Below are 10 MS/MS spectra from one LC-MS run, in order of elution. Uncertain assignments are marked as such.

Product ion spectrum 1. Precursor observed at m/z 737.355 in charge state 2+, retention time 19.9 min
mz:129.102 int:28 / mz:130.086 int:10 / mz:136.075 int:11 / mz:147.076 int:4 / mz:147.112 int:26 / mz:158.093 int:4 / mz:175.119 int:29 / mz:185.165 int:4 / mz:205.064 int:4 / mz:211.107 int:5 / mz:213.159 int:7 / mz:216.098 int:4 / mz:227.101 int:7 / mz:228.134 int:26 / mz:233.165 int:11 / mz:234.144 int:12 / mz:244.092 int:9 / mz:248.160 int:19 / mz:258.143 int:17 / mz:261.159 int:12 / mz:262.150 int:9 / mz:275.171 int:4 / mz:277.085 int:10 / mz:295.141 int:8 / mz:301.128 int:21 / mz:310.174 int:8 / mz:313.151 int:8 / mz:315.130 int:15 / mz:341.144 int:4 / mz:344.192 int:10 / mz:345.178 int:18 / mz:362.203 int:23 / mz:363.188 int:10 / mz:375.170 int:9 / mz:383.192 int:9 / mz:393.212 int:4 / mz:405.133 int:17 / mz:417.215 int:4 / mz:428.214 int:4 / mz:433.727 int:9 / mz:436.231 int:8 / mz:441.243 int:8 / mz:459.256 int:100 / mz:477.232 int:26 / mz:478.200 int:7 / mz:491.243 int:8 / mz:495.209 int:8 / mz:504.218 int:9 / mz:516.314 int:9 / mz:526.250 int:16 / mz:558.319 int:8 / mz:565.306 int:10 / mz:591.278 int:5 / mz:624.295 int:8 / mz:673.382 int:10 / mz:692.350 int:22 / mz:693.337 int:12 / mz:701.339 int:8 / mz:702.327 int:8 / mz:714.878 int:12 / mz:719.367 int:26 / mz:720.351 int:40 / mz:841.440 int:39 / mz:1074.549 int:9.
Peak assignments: y1 +K = 147.112, y2 +Q = 275.171, y3 +S = 362.203, y4 +P = 459.256, y5 +V = 558.319, y8 +PDA = 841.440, b2 +VQ = 228.134, b3 +M[+15.9949] = 375.170, b4 +E = 504.218, y1-18 = 129.102, y1-17 = 130.086, y2-17 = 258.143, y3-18 = 344.192, y3-17 = 345.178, y4-18 = 441.243, b2-17 = 211.107, internal PSQ-18 = 295.141, internal PSQ = 313.151, internal QPD = 341.144, internal PDAV = 383.192
Rank 1: VQM[+15.9949]EQPDAVPSQK via the M+1 peak, 0.99

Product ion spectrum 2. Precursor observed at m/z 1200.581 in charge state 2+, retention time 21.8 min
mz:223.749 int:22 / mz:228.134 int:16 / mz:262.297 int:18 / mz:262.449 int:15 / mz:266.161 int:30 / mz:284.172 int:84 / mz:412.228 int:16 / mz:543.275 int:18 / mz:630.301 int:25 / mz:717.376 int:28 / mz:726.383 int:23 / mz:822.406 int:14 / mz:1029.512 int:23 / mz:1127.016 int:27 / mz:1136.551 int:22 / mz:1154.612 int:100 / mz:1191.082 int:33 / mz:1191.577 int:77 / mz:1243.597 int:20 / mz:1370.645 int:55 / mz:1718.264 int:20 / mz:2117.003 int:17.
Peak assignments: y2 +HK = 284.172, y3 +Q = 412.228, y4 +M = 543.275, y5 +S = 630.301, y9 = 1029.512, b12 = 1370.645, b20^2 = 1127.016, y2-18 = 266.161, prec-18^2 = 1191.082, prec-17^2 = 1191.577, internal VQ = 228.134
Rank 1: GTVQTEEKPREDSQLASMQHK via the M+1 peak, 0.90

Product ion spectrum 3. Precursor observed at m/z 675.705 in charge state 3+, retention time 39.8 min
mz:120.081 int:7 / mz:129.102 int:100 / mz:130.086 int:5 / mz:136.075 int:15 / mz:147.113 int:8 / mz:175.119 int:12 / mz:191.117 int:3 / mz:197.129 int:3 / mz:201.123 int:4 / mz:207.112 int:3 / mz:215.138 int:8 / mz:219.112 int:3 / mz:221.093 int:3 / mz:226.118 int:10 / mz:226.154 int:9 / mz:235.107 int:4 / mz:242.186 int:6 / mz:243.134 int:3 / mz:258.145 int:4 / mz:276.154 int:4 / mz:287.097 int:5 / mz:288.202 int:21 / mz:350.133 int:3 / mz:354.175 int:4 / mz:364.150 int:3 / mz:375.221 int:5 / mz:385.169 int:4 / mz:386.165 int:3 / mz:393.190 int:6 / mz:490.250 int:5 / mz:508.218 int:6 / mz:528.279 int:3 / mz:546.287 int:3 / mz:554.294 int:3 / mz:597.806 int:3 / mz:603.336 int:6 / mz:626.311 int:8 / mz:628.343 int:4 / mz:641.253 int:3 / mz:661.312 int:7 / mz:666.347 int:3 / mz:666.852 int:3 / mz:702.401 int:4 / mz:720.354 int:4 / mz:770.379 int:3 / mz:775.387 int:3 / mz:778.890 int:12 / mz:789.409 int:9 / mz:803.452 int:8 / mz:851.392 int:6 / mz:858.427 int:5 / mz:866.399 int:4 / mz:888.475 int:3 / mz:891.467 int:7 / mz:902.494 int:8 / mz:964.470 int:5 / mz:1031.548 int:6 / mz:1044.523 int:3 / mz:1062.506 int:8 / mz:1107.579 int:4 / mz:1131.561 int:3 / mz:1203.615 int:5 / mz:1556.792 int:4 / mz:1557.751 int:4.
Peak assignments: y1 +K = 147.113, y2 +E = 276.154, y3 +V = 375.221, y4 +D = 490.250, y5 +L = 603.336, y6 +V = 702.401, y7 +T = 803.452, y9 +DI = 1031.548, y11 +GD = 1203.615, y12^2 +Q = 666.347, y14 +PQ = 1556.792, y14^2 = 778.890, y16^2 +PK = 891.467, b2 +IK = 242.186, b10 = 1107.579, b10^2 = 554.294, y1-18 = 129.102, y1-17 = 130.086, y2-18 = 258.145, y14-17^2 = 770.379, internal PQQ = 354.175, internal PQQGDD = 641.253, y12^2 M+1 = 666.852
Rank 1: IKPKPQQGDDITVLDVEK via the M+2 peak, 0.99

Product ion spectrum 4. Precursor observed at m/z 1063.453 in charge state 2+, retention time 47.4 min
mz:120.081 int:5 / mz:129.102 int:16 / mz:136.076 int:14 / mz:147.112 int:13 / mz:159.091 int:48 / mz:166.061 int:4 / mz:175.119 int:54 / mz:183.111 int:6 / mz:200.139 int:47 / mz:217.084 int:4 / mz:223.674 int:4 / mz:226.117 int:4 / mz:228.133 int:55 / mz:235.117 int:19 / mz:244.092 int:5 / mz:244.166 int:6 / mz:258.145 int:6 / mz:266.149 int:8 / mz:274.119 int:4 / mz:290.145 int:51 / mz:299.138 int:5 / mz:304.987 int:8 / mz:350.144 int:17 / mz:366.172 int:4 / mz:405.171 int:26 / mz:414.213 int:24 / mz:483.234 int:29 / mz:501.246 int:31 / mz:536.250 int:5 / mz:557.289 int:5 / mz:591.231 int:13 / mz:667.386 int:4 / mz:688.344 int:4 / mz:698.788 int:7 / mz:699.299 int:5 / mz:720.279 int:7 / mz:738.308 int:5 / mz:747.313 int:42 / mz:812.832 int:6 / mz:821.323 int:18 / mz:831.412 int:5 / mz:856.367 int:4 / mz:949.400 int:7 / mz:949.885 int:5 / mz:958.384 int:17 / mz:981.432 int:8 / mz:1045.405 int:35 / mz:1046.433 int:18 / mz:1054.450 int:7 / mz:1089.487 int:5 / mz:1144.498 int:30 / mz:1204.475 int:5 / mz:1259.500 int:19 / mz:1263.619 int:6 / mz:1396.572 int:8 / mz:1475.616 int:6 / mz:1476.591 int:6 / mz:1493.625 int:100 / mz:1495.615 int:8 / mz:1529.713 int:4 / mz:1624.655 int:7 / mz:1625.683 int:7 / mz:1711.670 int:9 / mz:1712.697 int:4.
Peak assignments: y1 +R = 175.119, y2 +D = 290.145, y3 +D = 405.171, y5 +AD = 591.231, y6 +E = 720.279, y7 +T = 821.323, y8 +H = 958.384, y9 +S = 1045.405, y10 +V = 1144.498, y11 +D = 1259.500, y12 +H = 1396.572, y12^2 = 698.788, y13 +P = 1493.625, y13^2 = 747.313, y14 +M = 1624.655, y14^2 = 812.832, y15 +S = 1711.670, y15^2 = 856.367, y16^2 +W = 949.400, b2 +NL = 228.133, b3 +W = 414.213, b4 +S = 501.246, b8 = 981.432, y13-18 = 1475.616, y13-17 = 1476.591, y13-18^2 = 738.308, b4-18 = 483.234, a2 = 200.139, prec-17^2 = 1054.450, internal PH = 235.117, internal WS = 274.119, internal PHD = 350.144, Imm-W = 159.091
Rank 1: NLWSMPHDVSHTEADDDR via the M+1 peak, 0.99

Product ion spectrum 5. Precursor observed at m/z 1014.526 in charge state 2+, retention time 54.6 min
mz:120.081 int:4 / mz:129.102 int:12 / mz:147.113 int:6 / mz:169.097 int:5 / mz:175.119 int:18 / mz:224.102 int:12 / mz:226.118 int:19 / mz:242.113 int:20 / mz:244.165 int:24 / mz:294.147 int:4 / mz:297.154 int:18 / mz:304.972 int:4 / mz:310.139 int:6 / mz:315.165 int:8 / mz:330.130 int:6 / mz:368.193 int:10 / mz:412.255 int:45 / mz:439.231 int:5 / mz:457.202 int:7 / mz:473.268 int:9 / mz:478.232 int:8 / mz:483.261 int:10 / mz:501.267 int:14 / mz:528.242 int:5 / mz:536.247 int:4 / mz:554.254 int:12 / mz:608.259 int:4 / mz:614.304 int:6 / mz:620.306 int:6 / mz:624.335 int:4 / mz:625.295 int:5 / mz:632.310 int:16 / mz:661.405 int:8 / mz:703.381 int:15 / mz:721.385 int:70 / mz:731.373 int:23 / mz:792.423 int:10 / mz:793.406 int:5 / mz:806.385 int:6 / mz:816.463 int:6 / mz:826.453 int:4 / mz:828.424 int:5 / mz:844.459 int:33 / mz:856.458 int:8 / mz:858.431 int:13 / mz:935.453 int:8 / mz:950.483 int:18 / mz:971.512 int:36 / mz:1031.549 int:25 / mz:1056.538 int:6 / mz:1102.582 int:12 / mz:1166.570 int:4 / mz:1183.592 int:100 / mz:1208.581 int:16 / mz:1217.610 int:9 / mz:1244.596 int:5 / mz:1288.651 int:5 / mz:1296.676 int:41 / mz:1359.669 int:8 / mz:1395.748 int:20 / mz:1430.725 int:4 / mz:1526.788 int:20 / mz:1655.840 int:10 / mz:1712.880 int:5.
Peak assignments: y1 +R = 175.119, y7 = 858.431, y8 +L = 971.512, y10 +PD = 1183.592, y11 +L = 1296.676, y12 +V = 1395.748, y13 +M = 1526.788, y15 +SV = 1712.880, b3 +KGE = 315.165, b5 +SV = 501.267, b6 +M = 632.310, b7 +V = 731.373, b8 +L = 844.459, b10 +PD = 1056.538, y10-17 = 1166.570, b2-17 = 169.097, b3-18 = 297.154, b8-18 = 826.453, a5 = 473.268, a7 = 703.381, a8 = 816.463, internal EEA = 330.130
Rank 1: KGESVMVLPDLPEEEAKR via the M+1 peak, 0.90

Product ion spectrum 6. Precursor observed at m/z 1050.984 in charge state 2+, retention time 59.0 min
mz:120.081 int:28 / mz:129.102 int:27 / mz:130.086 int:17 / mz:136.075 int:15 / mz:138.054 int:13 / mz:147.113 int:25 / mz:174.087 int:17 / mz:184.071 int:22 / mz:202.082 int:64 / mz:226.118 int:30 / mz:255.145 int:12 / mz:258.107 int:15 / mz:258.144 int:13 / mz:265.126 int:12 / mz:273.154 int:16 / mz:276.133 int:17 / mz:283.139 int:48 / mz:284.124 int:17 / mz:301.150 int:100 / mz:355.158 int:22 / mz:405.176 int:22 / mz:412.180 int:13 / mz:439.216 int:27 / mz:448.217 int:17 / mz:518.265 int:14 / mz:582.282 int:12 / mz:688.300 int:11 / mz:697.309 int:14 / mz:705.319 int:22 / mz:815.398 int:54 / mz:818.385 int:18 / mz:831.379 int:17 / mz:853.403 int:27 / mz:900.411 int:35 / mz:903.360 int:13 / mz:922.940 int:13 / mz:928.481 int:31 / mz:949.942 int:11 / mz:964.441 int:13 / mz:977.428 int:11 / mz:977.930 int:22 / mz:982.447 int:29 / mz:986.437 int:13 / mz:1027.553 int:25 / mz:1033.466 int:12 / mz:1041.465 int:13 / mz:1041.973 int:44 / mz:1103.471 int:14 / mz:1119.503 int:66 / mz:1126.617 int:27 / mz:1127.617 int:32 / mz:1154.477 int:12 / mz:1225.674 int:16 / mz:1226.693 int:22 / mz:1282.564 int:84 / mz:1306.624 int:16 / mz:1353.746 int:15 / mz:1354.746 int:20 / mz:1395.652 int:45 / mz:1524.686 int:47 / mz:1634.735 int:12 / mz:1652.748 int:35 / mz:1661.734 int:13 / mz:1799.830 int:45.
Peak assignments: y1 +K = 147.113, y3 +YE = 439.216, y5 +EE = 697.309, y6 +R = 853.403, y7 +E = 982.447, y8 +H = 1119.503, y9 +Y = 1282.564, y10 +I = 1395.652, y11 +E = 1524.686, y12 +Q = 1652.748, y13 +F = 1799.830, y13^2 = 900.411, y14^2 +V = 949.942, b2 +NS = 202.082, b3 +V = 301.150, b4 +F = 448.217, b6 +QE = 705.319, b13 = 1661.734, b13^2 = 831.379, b15^2 +YE = 977.428, y1-18 = 129.102, y1-17 = 130.086, y2-18 = 258.144, y12-18 = 1634.735, b2-18 = 184.071, b3-18 = 283.139, b3-17 = 284.124, b6-17 = 688.300, b8-17 = 964.441, a2 = 174.087, a3 = 273.154, prec-18^2 = 1041.465, prec-17^2 = 1041.973, internal QE = 258.107, internal FQ = 276.133, internal FQE = 405.176, Imm-F = 120.081, Imm-Y = 136.075, b15^2 M+1 = 977.930
Rank 1: NSVFQEIYHEREEYEK via the M+1 peak, 0.99

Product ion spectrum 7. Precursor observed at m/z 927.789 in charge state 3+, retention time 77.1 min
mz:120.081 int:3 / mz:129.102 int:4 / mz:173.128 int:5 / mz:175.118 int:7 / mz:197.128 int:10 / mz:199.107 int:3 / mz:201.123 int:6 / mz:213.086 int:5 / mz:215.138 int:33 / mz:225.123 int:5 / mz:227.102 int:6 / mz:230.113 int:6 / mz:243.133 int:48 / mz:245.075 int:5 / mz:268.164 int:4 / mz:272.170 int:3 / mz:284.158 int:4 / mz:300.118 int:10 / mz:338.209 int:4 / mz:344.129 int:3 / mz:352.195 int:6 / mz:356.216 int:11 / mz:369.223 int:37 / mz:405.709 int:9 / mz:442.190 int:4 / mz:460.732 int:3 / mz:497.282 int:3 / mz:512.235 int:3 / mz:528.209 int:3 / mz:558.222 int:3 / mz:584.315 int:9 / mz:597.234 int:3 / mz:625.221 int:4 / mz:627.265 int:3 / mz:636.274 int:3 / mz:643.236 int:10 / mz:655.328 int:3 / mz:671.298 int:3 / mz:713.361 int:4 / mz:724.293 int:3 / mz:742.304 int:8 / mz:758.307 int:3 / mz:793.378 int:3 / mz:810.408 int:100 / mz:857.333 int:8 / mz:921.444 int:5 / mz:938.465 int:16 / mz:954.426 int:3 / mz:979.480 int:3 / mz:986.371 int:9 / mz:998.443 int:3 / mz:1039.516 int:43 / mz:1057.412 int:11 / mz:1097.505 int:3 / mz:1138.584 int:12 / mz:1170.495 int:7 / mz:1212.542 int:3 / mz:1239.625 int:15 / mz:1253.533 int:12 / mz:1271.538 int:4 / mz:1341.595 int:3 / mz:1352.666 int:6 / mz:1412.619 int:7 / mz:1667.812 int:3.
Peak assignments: y1 +R = 175.118, y2 +P = 272.170, y3 +P = 369.223, y4 +Q = 497.282, y5 +S = 584.315, y6 +E = 713.361, y7 +P = 810.408, y7^2 = 405.709, y8 +Q = 938.465, y9 +T = 1039.516, y10 +V = 1138.584, y11 +T = 1239.625, y15 = 1667.812, b2 +EI = 243.133, b3 +I = 356.216, b6 +PDS = 655.328, y3-17 = 352.195, y7-17 = 793.378, y8-18^2 = 460.732, b2-18 = 225.123, b3-18 = 338.209, a2 = 215.138, prec-18^3 = 921.444, internal TV-28 = 173.128, internal PE-28 = 199.107, internal TV = 201.123, internal PD = 213.086, internal PE = 227.102, internal TQ = 230.113, internal DE = 245.075, internal PDS = 300.118, internal QPES = 442.190
Rank 1: EIIPDSPM[+15.9949]DVDEALTVTQPESQPPR via the M+1 peak, 0.90

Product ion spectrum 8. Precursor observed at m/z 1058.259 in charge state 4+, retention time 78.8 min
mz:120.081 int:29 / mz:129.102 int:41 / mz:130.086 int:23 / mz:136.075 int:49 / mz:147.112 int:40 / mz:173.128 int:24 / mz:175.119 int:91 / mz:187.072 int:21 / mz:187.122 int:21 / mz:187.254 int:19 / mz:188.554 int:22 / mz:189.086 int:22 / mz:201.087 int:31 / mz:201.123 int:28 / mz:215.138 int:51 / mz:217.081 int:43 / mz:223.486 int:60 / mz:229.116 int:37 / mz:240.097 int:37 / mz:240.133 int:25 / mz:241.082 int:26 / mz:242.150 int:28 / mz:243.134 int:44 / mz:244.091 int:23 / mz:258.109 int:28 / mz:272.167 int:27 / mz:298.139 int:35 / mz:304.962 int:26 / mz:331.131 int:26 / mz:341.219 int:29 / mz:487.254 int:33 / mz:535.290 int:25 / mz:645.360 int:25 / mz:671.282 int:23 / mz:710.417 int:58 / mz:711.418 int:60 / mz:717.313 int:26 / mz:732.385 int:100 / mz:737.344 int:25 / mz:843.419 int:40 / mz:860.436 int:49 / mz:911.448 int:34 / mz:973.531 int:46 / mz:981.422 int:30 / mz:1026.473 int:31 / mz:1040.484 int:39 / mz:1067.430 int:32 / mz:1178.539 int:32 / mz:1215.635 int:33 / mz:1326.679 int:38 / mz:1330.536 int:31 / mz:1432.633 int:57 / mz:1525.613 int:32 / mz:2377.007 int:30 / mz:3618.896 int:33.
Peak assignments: y1 +K = 147.112, y5 = 645.360, y6 +S = 732.385, y7 +Q = 860.436, y8 +L = 973.531, y10 +EL = 1215.635, b2 +SE = 217.081, y1-18 = 129.102, y1-17 = 130.086, y7-17 = 843.419, y9-17^2 = 535.290, y11-17 = 1326.679, b9-18 = 1026.473, a2 = 189.086
Rank 1: SELEEQLQSLQSDREQEQC[+57.0215]QLQAQQELLQSLQQEK via the M+1 peak, 0.60

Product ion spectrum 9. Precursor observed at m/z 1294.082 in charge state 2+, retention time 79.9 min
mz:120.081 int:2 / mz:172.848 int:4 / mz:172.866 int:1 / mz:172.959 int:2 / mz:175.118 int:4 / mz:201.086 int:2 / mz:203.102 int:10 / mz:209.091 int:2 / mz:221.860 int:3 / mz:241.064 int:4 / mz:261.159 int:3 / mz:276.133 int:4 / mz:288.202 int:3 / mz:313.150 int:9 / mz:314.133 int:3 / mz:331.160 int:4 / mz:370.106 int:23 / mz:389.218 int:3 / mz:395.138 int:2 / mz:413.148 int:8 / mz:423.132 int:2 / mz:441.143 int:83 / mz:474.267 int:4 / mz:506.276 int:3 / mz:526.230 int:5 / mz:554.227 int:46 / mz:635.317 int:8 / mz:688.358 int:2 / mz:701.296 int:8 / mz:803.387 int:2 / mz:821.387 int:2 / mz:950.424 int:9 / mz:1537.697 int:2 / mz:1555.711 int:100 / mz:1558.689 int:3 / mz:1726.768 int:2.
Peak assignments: y1 +R = 175.118, y2 +L = 288.202, y4 +GE = 474.267, y6 +VD = 688.358, y7 +D = 803.387, y15 = 1726.768, Imm-F = 120.081
Rank 1: SVGLM[+15.9949]NLETN[+0.9840]NSDMLFDVDGELR via the M+1 peak, 0.35; SVGLM[+15.9949]NLETNN[+0.9840]SDMLFDVDGELR via the M+1 peak, 0.35; SVGLM[+15.9949]N[+0.9840]LETNNSDMLFDVDGELR via the M+1 peak, 0.10

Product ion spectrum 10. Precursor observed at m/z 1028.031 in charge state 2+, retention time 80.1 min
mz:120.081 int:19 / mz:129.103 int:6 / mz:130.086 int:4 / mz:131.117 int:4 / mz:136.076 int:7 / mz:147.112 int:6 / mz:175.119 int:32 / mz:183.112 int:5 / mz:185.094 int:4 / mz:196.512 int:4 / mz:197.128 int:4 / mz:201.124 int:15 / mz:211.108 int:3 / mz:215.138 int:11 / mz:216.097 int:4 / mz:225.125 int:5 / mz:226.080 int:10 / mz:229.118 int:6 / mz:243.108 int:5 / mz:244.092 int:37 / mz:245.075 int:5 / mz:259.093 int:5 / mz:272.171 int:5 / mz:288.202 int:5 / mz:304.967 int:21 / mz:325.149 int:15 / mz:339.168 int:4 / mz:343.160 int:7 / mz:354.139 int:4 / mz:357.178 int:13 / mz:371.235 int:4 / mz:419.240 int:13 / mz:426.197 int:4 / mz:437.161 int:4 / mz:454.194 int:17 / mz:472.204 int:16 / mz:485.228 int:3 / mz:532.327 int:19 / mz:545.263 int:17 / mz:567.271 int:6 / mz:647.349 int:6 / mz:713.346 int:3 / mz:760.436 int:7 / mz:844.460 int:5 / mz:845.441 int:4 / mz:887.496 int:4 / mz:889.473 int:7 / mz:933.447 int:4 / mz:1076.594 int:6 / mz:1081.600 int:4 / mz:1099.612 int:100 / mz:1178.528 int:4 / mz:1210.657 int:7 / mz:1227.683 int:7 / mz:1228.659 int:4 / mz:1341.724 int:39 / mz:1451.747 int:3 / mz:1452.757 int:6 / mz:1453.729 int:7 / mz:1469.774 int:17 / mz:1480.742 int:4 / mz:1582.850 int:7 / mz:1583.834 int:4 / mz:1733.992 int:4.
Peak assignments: y1 +R = 175.119, y2 +L = 288.202, y3 +M = 419.240, y4 +I = 532.327, y5 +D = 647.349, y6 +L = 760.436, y7 +E = 889.473, y9 +PL = 1099.612, y10 +Q = 1227.683, y11 +N = 1341.724, y12 +Q = 1469.774, y13 +L = 1582.850, b2 +EV = 229.118, b3 +N = 343.160, b4 +E = 472.204, b6 +LQ = 713.346, y9-18 = 1081.600, y10-17 = 1210.657, y12-18 = 1451.747, y12-17 = 1452.757, b2-18 = 211.108, b3-18 = 325.149, b4-18 = 454.194, b5-18 = 567.271, a2 = 201.124, internal NE-28 = 216.097, internal NE-18 = 226.080, internal QN = 243.108, internal NE = 244.092, internal NEL-18 = 339.168, internal NEL = 357.178
Rank 1: EVNELQNQPLELDIMLR via the M+1 peak, 0.99

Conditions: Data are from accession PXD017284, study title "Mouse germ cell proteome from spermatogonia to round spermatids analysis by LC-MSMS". The sample was prepared from Mus musculus. Conditions of this sample: material: male germ cells; time: round spermatids; fraction: fraction 1. Enzymatic digestion was performed using trypsin. Spectra were acquired by HCD fragmentation; the instrument was Q Exactive HF.